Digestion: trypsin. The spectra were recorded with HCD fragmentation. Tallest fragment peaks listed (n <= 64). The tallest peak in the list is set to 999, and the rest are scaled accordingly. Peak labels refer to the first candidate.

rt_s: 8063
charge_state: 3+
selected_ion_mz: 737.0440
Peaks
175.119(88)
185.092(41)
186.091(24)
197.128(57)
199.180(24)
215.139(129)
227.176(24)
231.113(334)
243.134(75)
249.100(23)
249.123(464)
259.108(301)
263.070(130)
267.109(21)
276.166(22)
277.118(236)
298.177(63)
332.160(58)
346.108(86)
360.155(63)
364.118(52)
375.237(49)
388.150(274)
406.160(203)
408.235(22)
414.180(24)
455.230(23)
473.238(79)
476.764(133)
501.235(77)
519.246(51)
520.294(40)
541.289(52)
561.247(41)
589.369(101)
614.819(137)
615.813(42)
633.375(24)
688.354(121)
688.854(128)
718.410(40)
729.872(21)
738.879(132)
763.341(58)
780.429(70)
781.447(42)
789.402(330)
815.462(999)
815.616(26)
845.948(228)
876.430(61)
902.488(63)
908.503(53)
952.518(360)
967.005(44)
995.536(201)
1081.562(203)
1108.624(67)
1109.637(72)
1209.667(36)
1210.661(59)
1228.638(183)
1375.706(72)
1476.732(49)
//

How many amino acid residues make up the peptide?
The peptide has 18 residues.

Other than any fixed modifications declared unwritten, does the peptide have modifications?
No.

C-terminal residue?
Arginine (R)

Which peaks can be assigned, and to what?
y_1 +R = 175.119, y_2 +T = 276.166, y_3 +V = 375.237, y_5 +TI = 589.369, y_6 +E = 718.410, y_7 +P = 815.462, y_7^2+ = 408.235, y_8 +H = 952.518, y_8^2+ = 476.764, y_9 +E = 1081.562, y_9^2+ = 541.289, y_10 +F = 1228.638, y_10^2+ = 614.819, y_11 +F = 1375.706, y_11^2+ = 688.354, y_12 +T = 1476.732, y_12^2+ = 738.879, y_13^2+ +T = 789.402, y_14^2+ +L = 845.948, y_15^2+ +I = 902.488, y_16^2+ +E = 967.005, b_2 +EF = 277.118, b_3 +E = 406.160, b_4 +I = 519.246, y_12-H2O^2+ = 729.872, b_2-H2O = 259.108, b_3-H2O = 388.150, b_4-H2O = 501.235, a_2 = 249.123, internal LT-H2O = 197.128, internal IL-CO = 199.180, internal LT = 215.139, internal IL = 227.176, internal EI = 243.134, internal EH-H2O = 249.100, internal EH = 267.109, internal FEH = 414.180, internal FFEH = 561.247, y_11^2+ 13C = 688.854

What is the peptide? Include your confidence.
EFEILTTFFEHPETIVTR
Match confidence: 99%
Likely interfering peptide: M(+15.99)DTISQFLTMIR [z=2] - b_2 = 263.070, b_3 = 364.118, y_4 = 520.294, y_5 = 633.375, y_7 = 908.503, y_8 = 995.536, y_9 = 1108.624, y_10 = 1209.667